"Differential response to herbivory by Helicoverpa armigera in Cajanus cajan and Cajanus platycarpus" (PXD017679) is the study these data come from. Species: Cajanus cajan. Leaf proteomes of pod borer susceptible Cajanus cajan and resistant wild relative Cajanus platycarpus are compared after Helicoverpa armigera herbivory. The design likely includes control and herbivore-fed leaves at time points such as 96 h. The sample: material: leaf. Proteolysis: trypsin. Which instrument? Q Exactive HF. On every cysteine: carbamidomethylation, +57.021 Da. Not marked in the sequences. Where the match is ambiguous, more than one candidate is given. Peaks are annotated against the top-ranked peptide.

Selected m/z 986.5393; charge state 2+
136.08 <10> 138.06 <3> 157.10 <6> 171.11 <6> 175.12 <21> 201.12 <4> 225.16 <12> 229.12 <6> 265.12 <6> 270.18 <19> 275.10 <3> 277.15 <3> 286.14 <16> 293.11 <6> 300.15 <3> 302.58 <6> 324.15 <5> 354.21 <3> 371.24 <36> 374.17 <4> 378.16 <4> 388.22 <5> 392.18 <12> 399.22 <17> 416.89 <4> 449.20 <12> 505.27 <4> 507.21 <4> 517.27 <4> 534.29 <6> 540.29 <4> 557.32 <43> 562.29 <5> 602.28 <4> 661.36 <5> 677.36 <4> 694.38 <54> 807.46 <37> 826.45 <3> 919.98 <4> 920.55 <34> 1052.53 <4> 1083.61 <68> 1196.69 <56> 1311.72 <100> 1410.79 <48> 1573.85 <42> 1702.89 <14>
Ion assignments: 136.08 imm(Y) | 157.10 int. GV | 171.11 b2 | 175.12 y1 | 201.12 int. VE-28 | 229.12 int. VE | 265.12 int. EY-28 | 270.18 b3 | 275.10 int. EY-18 | 277.15 int. LY | 286.14 int. GVE | 293.11 int. EY | 324.15 int. HW | 354.21 y3-17 | 371.24 y3 | 374.17 int. VEY-18 | 378.16 int. YVD | 392.18 int. VEY | 399.22 b4 | 449.20 int. GVEY | 505.27 int. DLYL | 507.21 int. EYVD | 534.29 a5 | 540.29 y4-17 | 557.32 y4 | 562.29 b5 | 661.36 b6 | 677.36 y5-17 | 694.38 y5 | 807.46 y6 | 920.55 y7 | 1052.53 b9 | 1083.61 y8 | 1196.69 y9 | 1311.72 y10 | 1410.79 y11 | 1573.85 y12 | 1702.89 y13
Best match: LGVEYVDLYLIHWPVR
Match confidence: 99%
Molecular formula: C96H142N22O23 | Monoisotopic mass: 1971.0618 Da | Intensity explained: 94% | Cleavages seen: 13 of 15 | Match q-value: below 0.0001 | Protein match: NAD(P)H-dependent oxidoreductase 1 (KK1_027010, A0A151S8E5)